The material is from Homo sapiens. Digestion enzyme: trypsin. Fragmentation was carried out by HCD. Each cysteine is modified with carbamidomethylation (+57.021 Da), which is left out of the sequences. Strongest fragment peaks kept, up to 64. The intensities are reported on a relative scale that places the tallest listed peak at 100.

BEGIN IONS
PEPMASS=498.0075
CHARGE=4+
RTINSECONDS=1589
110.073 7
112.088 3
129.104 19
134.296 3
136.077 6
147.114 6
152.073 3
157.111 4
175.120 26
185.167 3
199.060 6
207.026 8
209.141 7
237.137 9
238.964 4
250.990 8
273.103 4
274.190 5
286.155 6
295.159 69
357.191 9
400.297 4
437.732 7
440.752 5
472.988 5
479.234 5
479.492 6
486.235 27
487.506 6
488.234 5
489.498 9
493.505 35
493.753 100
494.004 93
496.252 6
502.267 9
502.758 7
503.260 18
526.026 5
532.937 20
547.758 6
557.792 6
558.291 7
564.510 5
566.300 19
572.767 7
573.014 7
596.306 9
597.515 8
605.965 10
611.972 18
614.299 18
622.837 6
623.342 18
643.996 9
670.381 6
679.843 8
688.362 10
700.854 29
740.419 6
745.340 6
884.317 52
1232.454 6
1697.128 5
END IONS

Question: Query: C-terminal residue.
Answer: Arginine (R).

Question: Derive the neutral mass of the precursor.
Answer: It is 1988.001 Da, since (m/z − 1.00728) × 4 gives that value.

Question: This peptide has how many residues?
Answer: Length: 15 residues.

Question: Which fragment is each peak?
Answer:
- y1 +R, 175.12
- y4^2 +ERE, 295.16
- y6^2 +RE, 437.73
- y8^2 +KE, 566.30
- y9^2 +L, 622.84
- y10^2 +M, 688.36
- b3 +RAE, 357.19
- b4 +E, 486.24
- b5 +Q, 614.30
- b6 +M, 745.34
- b9^2 +LKE, 558.29
- b11^2 +RE, 700.85
- y1-18, 157.11
- y2-18, 286.16
- y8-17^2, 557.79
- y10-17^2, 679.84
- precursor-18^4, 493.51
- imm R-17, 112.09

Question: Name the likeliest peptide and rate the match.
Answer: RAEEQMLKEREERER
Est. probability: 99%

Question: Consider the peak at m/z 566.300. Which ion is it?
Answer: mz=566.300; ion=y8^2; description=the last 8 residues (KEREERER), charge 2+

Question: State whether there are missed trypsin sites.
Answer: 4 (after R1, K8, R10 and R13).

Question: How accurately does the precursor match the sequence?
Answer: Error in ppm: +7.6 (calculated m/z 498.0037).